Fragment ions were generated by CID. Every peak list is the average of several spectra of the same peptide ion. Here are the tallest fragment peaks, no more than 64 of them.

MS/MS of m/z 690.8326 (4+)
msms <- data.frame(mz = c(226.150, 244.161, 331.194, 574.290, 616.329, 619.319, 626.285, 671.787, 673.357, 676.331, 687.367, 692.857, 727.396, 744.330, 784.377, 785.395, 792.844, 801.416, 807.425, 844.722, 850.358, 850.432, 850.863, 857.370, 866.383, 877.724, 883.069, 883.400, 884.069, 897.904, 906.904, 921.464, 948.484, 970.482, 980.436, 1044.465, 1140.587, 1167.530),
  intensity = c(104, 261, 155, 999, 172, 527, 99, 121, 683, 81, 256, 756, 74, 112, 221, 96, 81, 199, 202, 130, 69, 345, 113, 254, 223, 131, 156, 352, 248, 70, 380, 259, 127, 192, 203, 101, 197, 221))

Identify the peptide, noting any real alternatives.
IDTSLHTFDC(cam)HKEEVFQVGWSPK (0.99)

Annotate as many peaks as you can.
* 244.161 = y2
* 331.194 = y3
* 574.290 = y5
* 673.357 = y6
* 801.416 = y7
* 948.484 = y8
* 844.722 = y21^3+
* 883.069 = y22^3+
* 792.844 = b13^2+
* 857.370 = b14^2+
* 906.904 = b15^2+
* 980.436 = b16^2+
* 1044.465 = b17^2+
* 226.150 = y2-18
* 897.904 = b15-18^2+
* 883.400 = y22^3+ isotope

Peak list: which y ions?
y2, y3, y5, y6, y7, y8, y21 and y22.

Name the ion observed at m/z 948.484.
Peak at m/z 948.484, assigned y8: the last 8 residues (FQVGWSPK), charge 1+.